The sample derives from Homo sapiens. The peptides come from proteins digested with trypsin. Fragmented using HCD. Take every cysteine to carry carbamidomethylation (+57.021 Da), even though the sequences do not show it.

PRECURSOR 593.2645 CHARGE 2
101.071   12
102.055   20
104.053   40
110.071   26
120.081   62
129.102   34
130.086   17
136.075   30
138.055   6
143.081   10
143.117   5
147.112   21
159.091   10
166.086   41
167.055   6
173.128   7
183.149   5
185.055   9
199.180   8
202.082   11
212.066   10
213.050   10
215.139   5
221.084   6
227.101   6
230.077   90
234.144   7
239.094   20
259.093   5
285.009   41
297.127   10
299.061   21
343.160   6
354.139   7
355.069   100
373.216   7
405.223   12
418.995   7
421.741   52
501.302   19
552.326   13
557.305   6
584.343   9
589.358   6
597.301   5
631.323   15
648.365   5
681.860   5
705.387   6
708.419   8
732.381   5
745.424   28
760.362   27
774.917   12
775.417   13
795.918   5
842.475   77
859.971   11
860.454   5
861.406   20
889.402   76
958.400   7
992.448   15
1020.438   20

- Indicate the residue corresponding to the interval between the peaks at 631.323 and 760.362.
  It works out to 129.039, which fits glutamate (E) (residue mass 129.043).

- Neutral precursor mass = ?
  1184.514 Da, from (m/z − 1.00728) × 2.

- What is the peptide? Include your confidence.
  RFTPEEEMF, very high, 98%

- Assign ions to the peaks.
  m/z 102.055: imm. E
m/z 104.053: imm. M
m/z 120.081: imm. F
m/z 166.086: y1
m/z 297.127: y2
m/z 405.223: b3
m/z 631.323: b5
m/z 760.362: b6
m/z 861.406: a7
m/z 889.402: b7
m/z 992.448: a8
m/z 1020.438: b8